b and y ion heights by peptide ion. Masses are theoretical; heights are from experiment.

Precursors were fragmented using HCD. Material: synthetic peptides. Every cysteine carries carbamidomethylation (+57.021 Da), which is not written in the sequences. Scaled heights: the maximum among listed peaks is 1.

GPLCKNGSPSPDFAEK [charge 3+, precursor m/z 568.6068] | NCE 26
147.113	0.15 y1,
155.081	0.28 b2,
268.166	0.11 b3,
276.155	0.03 y2,
335.671	0.03 b6^2,
347.193	0.04 y3,
353.674	0.30 y6^2,
364.181	0.03 b7^2,
407.697	0.12 b8^2,
428.196	0.08 b4,
445.716	0.89 y8^2,
456.224	0.22 b9^2,
489.232	0.04 y9^2,
494.261	0.13 y4,
499.740	0.11 b10^2,
548.266	0.04 b11^2,
556.291	0.08 b5,
609.288	0.05 y5,
638.812	0.10 y12^2,
670.334	0.03 b6,
706.341	1.00 y6,
714.832	0.03 b14^2,
718.827	0.27 y13^2,
727.356	0.06 b7,
775.369	0.30 y14^2,
779.354	0.03 b15^2,
793.373	0.27 y7,
814.388	0.44 b8,
890.425	0.87 y8,
911.440	0.12 b9,
998.472	0.08 b10,
1148.522	0.02 y11

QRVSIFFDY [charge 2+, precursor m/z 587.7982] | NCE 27
182.081	0.65 y1,
285.167	0.05 b2,
297.108	0.72 y2,
366.214	0.10 b6^2,
384.235	0.05 b3,
444.177	0.12 y3,
471.267	0.05 b4,
497.261	0.09 b8^2,
584.352	0.60 b5,
591.245	0.05 y4,
731.420	1.00 b6,
878.488	0.84 b7,
993.515	0.77 b8

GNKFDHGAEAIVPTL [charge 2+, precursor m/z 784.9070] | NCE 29
132.102	0.02 y1,
233.150	0.16 y2,
330.202	1.00 y3,
429.271	0.09 y4,
478.715	0.02 b9^2,
514.233	0.13 b10^2,
562.262	0.02 b5,
570.775	0.12 b11^2,
620.309	0.08 b12^2,
668.836	0.02 b13^2,
699.321	0.04 b6,
719.360	0.02 b14^2,
827.379	0.04 b8,
956.422	0.05 b9,
1027.459	0.12 b10,
1140.543	0.28 b11,
1239.612	0.78 b12

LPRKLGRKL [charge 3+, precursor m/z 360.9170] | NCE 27
435.803	0.02 y7^2,
473.319	0.04 y4,
475.325	0.02 b8^2,
484.330	1.00 y8^2,
495.340	0.02 b4

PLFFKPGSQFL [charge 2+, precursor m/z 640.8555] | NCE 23
132.102	0.03 y1,
211.144	1.00 b2,
279.170	0.23 y2,
358.213	0.35 b3,
407.229	0.02 y3,
501.774	0.14 b9^2,
505.281	0.16 b4,
535.787	0.05 y9^2,
575.308	0.42 b10^2,
592.329	0.03 y10^2,
633.376	0.18 b5,
648.335	0.40 y6,
776.430	0.16 y7,
874.482	0.03 b8,
923.499	0.31 y8,
1002.541	0.15 b9,
1070.567	0.83 y9,
1149.609	0.02 b10,
1183.651	0.13 y10

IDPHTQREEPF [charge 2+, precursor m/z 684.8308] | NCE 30
229.118	0.02 b2,
263.139	0.25 y2,
463.230	0.02 b4,
522.249	0.16 y8^2,
553.765	0.03 b9^2,
570.775	1.00 y9^2,
602.291	0.02 b10^2,
628.289	0.04 y10^2,
677.325	0.01 y5,
805.384	0.04 y6,
906.432	0.21 y7,
1043.490	0.03 y8,
1106.522	0.07 b9,
1140.543	0.05 y9